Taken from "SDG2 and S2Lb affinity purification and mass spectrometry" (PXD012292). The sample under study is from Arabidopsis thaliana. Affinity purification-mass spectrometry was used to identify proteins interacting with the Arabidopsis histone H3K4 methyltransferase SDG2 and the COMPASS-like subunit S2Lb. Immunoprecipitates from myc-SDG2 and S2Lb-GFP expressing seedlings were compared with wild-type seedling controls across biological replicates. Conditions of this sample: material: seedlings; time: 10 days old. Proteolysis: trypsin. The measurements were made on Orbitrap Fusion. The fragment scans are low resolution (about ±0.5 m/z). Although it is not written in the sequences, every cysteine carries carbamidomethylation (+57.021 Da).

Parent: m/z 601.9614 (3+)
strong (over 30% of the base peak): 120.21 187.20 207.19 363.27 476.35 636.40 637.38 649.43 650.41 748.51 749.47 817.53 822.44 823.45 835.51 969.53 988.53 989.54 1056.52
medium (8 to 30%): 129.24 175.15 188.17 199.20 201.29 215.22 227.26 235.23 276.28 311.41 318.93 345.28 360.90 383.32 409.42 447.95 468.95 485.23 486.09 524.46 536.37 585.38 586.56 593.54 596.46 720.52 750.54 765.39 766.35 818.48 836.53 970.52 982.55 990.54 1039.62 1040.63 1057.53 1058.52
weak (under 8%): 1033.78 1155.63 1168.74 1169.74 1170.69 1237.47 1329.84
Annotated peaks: 120.21 (F immonium), 175.15 (y1), 187.20 (b3^2), 276.28 (y2), 318.93 (y5^2), 345.28 (a3 or y3-H2O), 363.27 (y3), 383.32 (y6^2), 409.42 (b7-H2O^2), 476.35 (y4), 485.23 (y8^2), 536.37 (b4), 636.40 (y5), 649.43 (b5), 650.41 (b5 isotope), 720.52 (a6), 748.51 (b6), 749.47 (b6 isotope), 765.39 (y6), 766.35 (y6 isotope), 817.53 (b7-H2O), 818.48 (b7-H2O isotope), 822.44 (y7), 823.45 (y7 isotope), 835.51 (b7), 836.53 (b7 isotope), 969.53 (y8), 970.52 (y8 isotope), 982.55 (b8), 1039.62 (b9), 1040.63 (b9 isotope), 1056.52 (y9), 1057.53 (y9 isotope), 1155.63 (y10), 1168.74 (b10), 1169.74 (b10 isotope)
Best hit: TRDYLVSFGECLSTR - 99%
Monoisotopic mass: 1802.8621 Da
Error: +0.1 ppm
Matched intensity: 69%
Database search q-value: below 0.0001
From protein: Aspartokinase 1, chloroplastic (AK1, Q9LYU8)
Order not fixed by the main ion series: T1-D3